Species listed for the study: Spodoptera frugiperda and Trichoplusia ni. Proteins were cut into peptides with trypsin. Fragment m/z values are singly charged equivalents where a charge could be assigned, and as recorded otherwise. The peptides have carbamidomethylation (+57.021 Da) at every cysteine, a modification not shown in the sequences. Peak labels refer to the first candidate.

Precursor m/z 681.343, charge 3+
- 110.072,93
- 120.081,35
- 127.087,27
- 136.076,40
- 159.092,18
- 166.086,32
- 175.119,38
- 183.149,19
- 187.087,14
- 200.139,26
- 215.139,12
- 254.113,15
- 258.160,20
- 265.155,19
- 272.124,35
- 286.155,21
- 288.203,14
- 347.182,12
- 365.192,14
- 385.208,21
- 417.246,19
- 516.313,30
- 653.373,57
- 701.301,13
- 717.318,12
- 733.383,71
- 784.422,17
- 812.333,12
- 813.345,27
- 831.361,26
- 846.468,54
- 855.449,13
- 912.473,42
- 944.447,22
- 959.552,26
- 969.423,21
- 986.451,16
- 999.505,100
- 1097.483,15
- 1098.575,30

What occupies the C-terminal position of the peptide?
Arginine (R)

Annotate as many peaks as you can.
  110.072 imm H
  136.076 imm Y
  175.119 y1
  200.139 a2
  286.155 y2-H2O
  347.182 b3-H2O
  365.192 b3
  417.246 y3
  516.313 y4
  653.373 y5
  784.422 y6
  831.361 b7
  855.449 y7
  912.473 y8
  944.447 b8
  999.505 y9
  1098.575 y10

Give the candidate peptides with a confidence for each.
NLHSDTYLVSGAMHVIER, almost certain

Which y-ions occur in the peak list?
y1, y3, y4, y5, y6, y7, y8, y9 and y10.

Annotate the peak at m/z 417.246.
That's y3 at m/z 417.246, in other words the last 3 residues (IER), charge 1+.

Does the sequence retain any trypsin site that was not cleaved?
Zero missed sites.